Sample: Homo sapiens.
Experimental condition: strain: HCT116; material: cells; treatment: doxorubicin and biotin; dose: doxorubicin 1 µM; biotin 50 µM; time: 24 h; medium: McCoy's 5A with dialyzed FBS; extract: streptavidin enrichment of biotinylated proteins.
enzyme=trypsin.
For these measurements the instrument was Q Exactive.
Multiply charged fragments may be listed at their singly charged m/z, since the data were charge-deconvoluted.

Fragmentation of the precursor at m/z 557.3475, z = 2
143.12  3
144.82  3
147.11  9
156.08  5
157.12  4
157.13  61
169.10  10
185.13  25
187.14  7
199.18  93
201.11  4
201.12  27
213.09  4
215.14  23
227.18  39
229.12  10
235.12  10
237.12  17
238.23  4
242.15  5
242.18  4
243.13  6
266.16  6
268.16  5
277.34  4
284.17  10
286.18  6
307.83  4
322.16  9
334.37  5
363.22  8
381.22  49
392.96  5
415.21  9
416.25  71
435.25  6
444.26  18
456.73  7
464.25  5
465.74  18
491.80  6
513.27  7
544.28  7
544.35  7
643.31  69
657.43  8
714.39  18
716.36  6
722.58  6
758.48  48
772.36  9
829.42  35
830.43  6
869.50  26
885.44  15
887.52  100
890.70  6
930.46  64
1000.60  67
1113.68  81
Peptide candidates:
* ILETLKPATK, probability 99%
Modified residues: none; Formula: C51H92N12O15; Calculated monoisotopic mass: 1112.6805 Da; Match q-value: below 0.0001; Protein: Protein SON (SON, P18583); Protein's organism: Homo sapiens; Precursor neutral mass: 1112.680 Da; Stretches of unproven order: P7-T9
Marked peaks:
m/z 147.11: y1
m/z 169.10: int(PA)
m/z 187.14: int(TL-CO)
m/z 199.18: a2
m/z 215.14: int(TL)
m/z 227.18: b2
m/z 243.13: int(LE)
m/z 416.25: y4
m/z 435.25: y8-H2O²⁺
m/z 444.26: y8²⁺
m/z 491.80: y9-H2O²⁺
m/z 544.35: y5
m/z 657.43: y6
m/z 758.48: y7
m/z 869.50: y8-H2O
m/z 887.52: y8
m/z 1000.60: y9
m/z 1113.68: p